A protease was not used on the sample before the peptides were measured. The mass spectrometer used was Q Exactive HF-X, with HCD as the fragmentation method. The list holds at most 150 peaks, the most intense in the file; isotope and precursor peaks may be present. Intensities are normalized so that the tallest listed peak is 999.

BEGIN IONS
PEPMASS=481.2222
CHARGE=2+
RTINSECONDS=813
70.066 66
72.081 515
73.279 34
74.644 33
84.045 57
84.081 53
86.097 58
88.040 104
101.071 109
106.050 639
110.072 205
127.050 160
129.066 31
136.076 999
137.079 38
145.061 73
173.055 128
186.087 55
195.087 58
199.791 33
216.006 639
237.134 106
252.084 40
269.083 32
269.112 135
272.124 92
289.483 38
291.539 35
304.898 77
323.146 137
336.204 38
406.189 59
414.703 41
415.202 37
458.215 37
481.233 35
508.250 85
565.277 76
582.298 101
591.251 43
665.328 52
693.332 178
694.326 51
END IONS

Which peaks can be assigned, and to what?
| m/z | ion |
|---|---|
| 136.076 | imm Y |
| 106.050 | y1 |
| 72.081 | imm V |
| 110.072 | imm H |
| 693.332 | b7 |
| 323.146 | internal HGQ |
| 269.112 | y2 |
| 173.055 | b2 |
| 101.071 | imm Q |
| 237.134 | internal VH |
| 88.040 | y1-H2O |
| 272.124 | b3 |
| 508.250 | b5 |
| 565.277 | b6 |
| 145.061 | a2 |
| 195.087 | internal HG |
| 84.045 | imm Q-NH3 |
| 186.087 | internal GQ |
| 591.251 | y5 |
| 137.079 | imm Y isotope |
| 336.204 | internal VVH |

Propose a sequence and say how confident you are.
1. GDVVHGQYS	0.99

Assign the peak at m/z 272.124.
m/z 272.124, ion b3, the first 3 residues (GDV), charge 1+.

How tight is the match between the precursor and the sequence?
The calculated m/z comes out at 481.2223, for an error of -0.3 ppm.

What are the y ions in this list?
y1, y2 and y5.

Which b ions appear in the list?
b2, b3, b5, b6 and b7.